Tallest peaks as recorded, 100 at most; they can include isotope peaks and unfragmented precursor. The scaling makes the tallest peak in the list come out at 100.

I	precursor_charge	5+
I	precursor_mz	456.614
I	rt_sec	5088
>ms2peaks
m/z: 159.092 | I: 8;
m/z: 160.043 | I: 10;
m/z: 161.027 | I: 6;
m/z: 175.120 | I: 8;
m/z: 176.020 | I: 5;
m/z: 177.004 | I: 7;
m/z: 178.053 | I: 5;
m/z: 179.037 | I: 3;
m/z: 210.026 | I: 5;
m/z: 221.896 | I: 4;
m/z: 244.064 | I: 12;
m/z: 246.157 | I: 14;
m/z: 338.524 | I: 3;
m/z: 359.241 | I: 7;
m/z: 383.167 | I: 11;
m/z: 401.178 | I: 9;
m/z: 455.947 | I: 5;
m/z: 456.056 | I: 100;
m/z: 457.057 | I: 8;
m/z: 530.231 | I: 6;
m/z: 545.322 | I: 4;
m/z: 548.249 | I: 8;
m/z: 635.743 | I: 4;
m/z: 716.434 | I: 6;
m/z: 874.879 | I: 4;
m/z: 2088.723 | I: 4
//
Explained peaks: y1 +R 175.12, y2 +A 246.16, y3 +I 359.24, y4 +W 545.32, b3 +ERD 401.18, b4 +F 548.25, b3-18 383.17, imm(W) 159.09
Ranking: {"ERDFYQDHTYHNQWIAR": "90%"}
Mods: none | Calculated mass: 2278.0304 Da | Intensity explained: 26% | From protein: KOW domain-containing protein (LtaPh_2517100, A0A640KIY1) | Residues: 67-83 | Neutral mass: 2278.034 Da | Order not shown by the fragments: E1-D3, Y5-Q13

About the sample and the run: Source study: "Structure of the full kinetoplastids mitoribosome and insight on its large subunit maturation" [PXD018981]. The study's record names Leishmania tarentolae and Trypanosoma cruzi cruzi. The protease used was trypsin. Spectra were recorded on Q Exactive using HCD fragmentation.